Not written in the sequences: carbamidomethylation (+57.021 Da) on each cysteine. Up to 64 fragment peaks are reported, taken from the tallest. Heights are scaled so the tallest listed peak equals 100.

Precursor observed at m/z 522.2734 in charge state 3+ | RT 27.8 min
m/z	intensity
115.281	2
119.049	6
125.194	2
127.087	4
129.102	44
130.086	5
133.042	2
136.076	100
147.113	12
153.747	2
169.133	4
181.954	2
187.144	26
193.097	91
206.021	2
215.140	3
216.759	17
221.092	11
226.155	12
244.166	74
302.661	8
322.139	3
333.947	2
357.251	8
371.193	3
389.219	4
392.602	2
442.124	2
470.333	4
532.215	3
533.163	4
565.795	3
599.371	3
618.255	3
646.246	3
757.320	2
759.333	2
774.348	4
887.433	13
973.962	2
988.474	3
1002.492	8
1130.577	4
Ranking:
1. GYTIKDCQELLPK | almost certain, 99%
PTMs: only the fixed ones
Mass error: +1.1 ppm
Intensity explained: 82%
Bonds covered: 9 of 12
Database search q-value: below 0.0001
Species: Echinococcus multilocularis
Observed mass: 1563.798 Da
Fragment ions:
129.102 → y1-H2O+
130.086 → y1-NH3+
133.042 → immonium C(cam)
136.076 → immonium Y
147.113 → y1+
187.144 → int TI-CO
193.097 → a2+
215.140 → int TI
221.092 → b2+
226.155 → y2-H2O+
244.166 → y2+
322.139 → b3+
357.251 → y3+
371.193 → int QEL
470.333 → y4+
532.215 → int KDCQ
533.163 → int DCQE
565.795 → y9++
599.371 → y5+
1002.492 → y8+
1130.577 → y9+

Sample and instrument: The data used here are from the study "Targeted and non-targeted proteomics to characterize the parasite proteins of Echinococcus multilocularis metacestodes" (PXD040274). This sample is of Echinococcus multilocularis origin. Sample conditions: material: metacestode vesicle tissue; method: nanoLC C18, Q Exactive, data-dependent label-free. The digestion used trypsin. The experiment used HCD for fragmentation.